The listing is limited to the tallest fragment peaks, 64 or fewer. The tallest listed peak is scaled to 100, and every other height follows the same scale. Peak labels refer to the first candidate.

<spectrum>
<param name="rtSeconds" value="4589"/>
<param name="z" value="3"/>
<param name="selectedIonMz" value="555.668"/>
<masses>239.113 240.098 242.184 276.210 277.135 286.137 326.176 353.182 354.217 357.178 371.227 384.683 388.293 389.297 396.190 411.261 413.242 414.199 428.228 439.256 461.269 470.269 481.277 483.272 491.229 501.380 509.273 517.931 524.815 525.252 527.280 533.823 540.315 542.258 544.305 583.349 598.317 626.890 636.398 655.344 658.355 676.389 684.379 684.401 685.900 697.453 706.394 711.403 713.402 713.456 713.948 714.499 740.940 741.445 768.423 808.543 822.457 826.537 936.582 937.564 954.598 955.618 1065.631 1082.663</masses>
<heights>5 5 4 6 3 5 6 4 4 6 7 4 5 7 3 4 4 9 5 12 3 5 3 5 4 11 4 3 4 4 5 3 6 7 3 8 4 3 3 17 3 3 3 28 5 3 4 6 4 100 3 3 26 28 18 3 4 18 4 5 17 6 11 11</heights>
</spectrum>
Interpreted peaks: y3 388.293, b4 413.242, internal-DGLQ 414.199, internal-LPDL 439.256, b5 470.269, y4 501.380, b6 583.349, y11²⁺ 626.890, y12²⁺ 684.401, b7 711.403, y6 713.456, y13²⁺ 740.940, y13²⁺ M+1 741.445, y7-H2O 808.543, y7 826.537, y8-H2O 936.582, y8-NH3 937.564, y8 954.598, y9-NH3 1065.631, y9 1082.663
Match: AIIDGLQQLPDLIKK, probability 99%
Modified residues: none; Monoisotopic mass: 1663.9873 Da; Bond coverage: 10 of 14; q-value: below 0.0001; Observed mass: 1663.982 Da

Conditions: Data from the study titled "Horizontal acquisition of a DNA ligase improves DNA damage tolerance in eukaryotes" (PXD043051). This one is from Adineta vaga. The digest was prepared with trypsin. The peptides were measured on timsTOF Pro.